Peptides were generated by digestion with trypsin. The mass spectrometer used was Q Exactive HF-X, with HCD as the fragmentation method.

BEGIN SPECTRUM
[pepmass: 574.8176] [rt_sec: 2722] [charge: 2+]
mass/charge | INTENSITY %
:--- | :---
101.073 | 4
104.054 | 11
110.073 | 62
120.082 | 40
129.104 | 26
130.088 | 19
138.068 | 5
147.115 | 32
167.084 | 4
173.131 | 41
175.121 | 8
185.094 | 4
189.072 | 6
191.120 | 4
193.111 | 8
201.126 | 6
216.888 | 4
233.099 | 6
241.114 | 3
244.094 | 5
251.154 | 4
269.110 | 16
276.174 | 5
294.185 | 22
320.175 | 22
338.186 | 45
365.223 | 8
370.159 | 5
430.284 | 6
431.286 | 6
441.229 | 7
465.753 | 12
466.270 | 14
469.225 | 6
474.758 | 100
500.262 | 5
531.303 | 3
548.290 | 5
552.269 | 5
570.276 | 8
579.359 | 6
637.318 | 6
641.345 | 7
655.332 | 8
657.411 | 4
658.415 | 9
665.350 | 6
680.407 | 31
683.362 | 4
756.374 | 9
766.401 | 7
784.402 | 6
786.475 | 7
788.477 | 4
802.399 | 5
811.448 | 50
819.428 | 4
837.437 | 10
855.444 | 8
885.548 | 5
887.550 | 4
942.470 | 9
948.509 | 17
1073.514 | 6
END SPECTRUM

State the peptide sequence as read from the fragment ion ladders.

A neutral mass of 1147.621 Da follows from the precursor at m/z 574.8176 with charge 2+.

In the y series, reading runs from the C-terminus and begins at water plus a proton (19.018):
y1 147.115: +128.097 = K
y2 294.185: +147.070 = F
y3 365.223: +71.038 = A
y4 466.270: +101.047 = T
y5 579.359: +113.089 = L/I
y6 680.407: +101.048 = T
y7 811.448: +131.041 = M
y8 948.509: +137.061 = H
The gap from the last y ion to the whole peptide (MH+) is 200.12, which corresponds to a gap that could be L/I + S, or T + V

With a proton (1.007) as the starting point, the b ladder from the N-terminus reads:
b2 201.126: +200.119 = a gap that could be L/I + S, or T + V
b3 338.186: +137.060 = H
b4 469.225: +131.039 = M
b5 570.276: +101.051 = T
b6 683.362: +113.086 = L/I
b8 855.444: +172.082 = a gap that could be A + T
Gap from the last b ion to MH+ - H2O: 275.17 = a gap that could be F + K

These steps get as far as <200.119>HMTLTAFK, leaving the gaps open. L = Leu or Ile.

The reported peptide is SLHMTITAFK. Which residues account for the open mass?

Gap 200.119 -> SL (200.116)
Peptide mass: 1147.606 Da (calculated).

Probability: 0.99
Peak labels:
mz,ion
147.115,y(1)
294.185,y(2)
365.223,y(3)
466.270,y(4)
579.359,y(5)
680.407,y(6)
811.448,y(7)
948.509,y(8)
474.758,y(8)(2+)
531.303,y(9)(2+)
201.126,b(2)
338.186,b(3)
469.225,b(4)
570.276,b(5)
683.362,b(6)
855.444,b(8)
129.104,y(1)-H2O
130.088,y(1)-NH3
276.174,y(2)-H2O
465.753,y(8)-H2O(2+)
320.175,b(3)-H2O
552.269,b(5)-H2O
665.350,b(6)-H2O
766.401,b(7)-H2O
837.437,b(8)-H2O
173.131,a(2)
233.099,internal-MT
241.114,internal-HM-CO
251.154,internal-LH
269.110,internal-HM
370.159,internal-HMT
104.054,imm M
110.073,imm H
120.082,imm F
Probably co-isolated: MGADFQMSVDSIHER (3+, m/z 574.93): y(1) 175.121, b(2) 189.072, y(3) 441.229, y(5) 641.345, y(6) 756.374, y(8) 942.470, y(9) 1073.514